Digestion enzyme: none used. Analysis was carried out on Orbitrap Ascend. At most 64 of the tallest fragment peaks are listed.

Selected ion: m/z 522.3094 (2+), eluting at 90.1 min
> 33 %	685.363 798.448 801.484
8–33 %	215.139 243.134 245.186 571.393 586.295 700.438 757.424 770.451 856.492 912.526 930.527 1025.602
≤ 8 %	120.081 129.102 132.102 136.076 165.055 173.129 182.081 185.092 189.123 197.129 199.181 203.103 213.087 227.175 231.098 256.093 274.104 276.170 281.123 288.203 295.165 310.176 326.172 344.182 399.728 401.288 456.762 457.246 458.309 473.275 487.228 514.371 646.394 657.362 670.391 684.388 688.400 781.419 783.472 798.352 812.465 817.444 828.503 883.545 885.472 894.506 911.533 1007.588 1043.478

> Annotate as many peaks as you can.
132.102 y1 +I, 288.203 y2 +R, 401.288 y3 +L, 514.371 y4 +L, 571.393 y5 +G, 700.438 y6 +E, 801.484 y7 +T, 930.527 y8 +E, 243.134 b2 +LE, 344.182 b3 +T, 456.762 b8^2, 783.472 y7-18, 326.172 b3-18, 894.506 b8-18, 215.139 a2, 199.181 int. LL-28, 203.103 int. ET-28, 213.087 int. ET-18, 227.175 int. LL, 231.098 int. ET

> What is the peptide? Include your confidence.
LETEGLLRI
Confidence: secure
Another precursor seems to contribute: GTDLSIFKY (2+), giving 182.081 y1, 274.104 b3, 310.176 y2, 457.246 y3, 657.362 y5, 770.451 y6, 885.472 y7